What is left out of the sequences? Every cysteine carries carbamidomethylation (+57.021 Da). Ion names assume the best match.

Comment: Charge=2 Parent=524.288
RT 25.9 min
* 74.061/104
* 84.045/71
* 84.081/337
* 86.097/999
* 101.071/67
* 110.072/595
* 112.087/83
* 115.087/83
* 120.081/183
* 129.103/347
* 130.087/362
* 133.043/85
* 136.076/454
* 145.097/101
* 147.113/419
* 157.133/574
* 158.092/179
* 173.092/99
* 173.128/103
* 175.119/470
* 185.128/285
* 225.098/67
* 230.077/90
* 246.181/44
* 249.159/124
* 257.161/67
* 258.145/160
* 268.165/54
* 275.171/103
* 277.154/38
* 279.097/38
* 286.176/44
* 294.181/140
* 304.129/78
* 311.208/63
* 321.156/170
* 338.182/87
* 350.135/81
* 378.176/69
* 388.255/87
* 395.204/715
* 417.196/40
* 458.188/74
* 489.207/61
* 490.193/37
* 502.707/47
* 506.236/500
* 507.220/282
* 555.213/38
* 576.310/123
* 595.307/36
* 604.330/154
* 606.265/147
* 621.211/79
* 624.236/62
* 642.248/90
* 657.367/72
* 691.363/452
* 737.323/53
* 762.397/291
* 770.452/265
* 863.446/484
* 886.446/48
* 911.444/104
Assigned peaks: y1 at 147.113 | y2 at 275.171 | y3 at 388.255 | y5 at 604.330 | y6 at 691.363 | y7 at 762.397 | y8 at 863.446 | b2 at 185.128 | b3 at 286.176 | y1-18 at 129.103 | y1-17 at 130.087 | y2-18 at 257.161 | y2-17 at 258.145 | b3-18 at 268.165 | a2 at 157.133 | int(SSEI) at 417.196 | imm(T) at 74.061 | imm(E-18) at 84.045 | imm(K-17) at 84.081 | imm(L/I) at 86.097 | imm(Q) at 101.071
Likeliest peptide: ALTASSEIQK
P(correct): 99%
PTMs: none
Elemental formula: C44H78N12O17
Monoisotopic mass: 1046.5608 Da
Intensity explained: 46%
Backbone bonds with an ion: 7 of 9
Neutral mass: 1046.561 Da
Residues the ladder does not order: A1-L2, S6-E7

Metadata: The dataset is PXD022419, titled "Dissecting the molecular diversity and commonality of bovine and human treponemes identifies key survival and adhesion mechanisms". Recorded for this sample: organism: Treponema phagedenis; material: cell pellet. Digestion: trypsin. Note that the instrument was Q Exactive.